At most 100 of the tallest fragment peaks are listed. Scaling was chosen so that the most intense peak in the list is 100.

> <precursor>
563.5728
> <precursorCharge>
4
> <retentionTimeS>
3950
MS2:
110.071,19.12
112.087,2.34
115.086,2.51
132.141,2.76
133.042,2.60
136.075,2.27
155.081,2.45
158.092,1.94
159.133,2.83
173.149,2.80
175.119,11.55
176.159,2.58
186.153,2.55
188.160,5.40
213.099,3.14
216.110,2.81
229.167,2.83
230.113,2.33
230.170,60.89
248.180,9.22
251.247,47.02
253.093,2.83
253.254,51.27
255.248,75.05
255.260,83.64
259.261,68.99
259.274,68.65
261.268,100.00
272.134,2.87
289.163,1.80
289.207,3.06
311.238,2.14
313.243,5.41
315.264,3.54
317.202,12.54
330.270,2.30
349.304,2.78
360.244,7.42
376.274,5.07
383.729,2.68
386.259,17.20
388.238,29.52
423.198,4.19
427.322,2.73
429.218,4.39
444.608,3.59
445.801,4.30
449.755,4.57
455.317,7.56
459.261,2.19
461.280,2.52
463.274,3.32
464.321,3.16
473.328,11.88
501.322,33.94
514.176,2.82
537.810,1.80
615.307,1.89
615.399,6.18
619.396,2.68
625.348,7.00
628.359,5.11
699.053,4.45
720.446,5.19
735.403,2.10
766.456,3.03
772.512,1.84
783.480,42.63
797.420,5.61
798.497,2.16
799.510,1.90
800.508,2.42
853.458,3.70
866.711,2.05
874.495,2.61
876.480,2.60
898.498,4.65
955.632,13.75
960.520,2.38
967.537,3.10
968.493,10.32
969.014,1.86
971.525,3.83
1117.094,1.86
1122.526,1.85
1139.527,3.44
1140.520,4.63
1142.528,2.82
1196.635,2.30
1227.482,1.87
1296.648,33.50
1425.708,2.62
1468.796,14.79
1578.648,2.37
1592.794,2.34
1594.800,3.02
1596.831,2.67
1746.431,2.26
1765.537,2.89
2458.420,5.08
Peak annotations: 175.119 -> y1 +R, 289.163 -> y2 +N, 783.480 -> y4 +HK[+229.1629], 898.498 -> y5 +D, 449.755 -> y5 2+, 1296.648 -> y9, 317.202 -> b1 +[+229.1629]-S, 388.238 -> b2 +A, 501.322 -> b3 +I, 955.632 -> b5 +PK[+229.1629], 1468.796 -> b10, 158.092 -> y1-NH3, 272.134 -> y2-NH3, 766.456 -> y4-NH3, 383.729 -> y4-NH3 2+, 289.207 -> a1, 360.244 -> a2, 473.328 -> a3, 514.176 -> internal-PGEDD, 853.458 -> internal-PK[+229.1629]PGED, 110.071 -> immonium H, 112.087 -> immonium R-NH3, 230.170 -> cleaved tag
Sequence: [+229.1629]-SAIPK[+229.1629]PGEDDHK[+229.1629]NR
Confidence: firm
Molecular formula: C89[13C]12H166N25[15N]3O29
Precursor mass error: -3.0 ppm
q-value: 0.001
From protein: Reticulocalbin-3 (MGAL_10B092212B, A0A8B6GTW9)
Location: 45-58
Species: Mytilus galloprovincialis
Neutral mass: 2250.262 Da
Termini: one end was not made by the enzyme

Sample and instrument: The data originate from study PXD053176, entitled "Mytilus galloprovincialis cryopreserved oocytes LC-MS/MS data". The sample under study is from Mytilus galloprovincialis. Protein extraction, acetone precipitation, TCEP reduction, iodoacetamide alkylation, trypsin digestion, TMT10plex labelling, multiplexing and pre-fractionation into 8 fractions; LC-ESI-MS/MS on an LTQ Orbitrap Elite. Digestion was done with trypsin. Data acquired on LTQ Orbitrap Elite.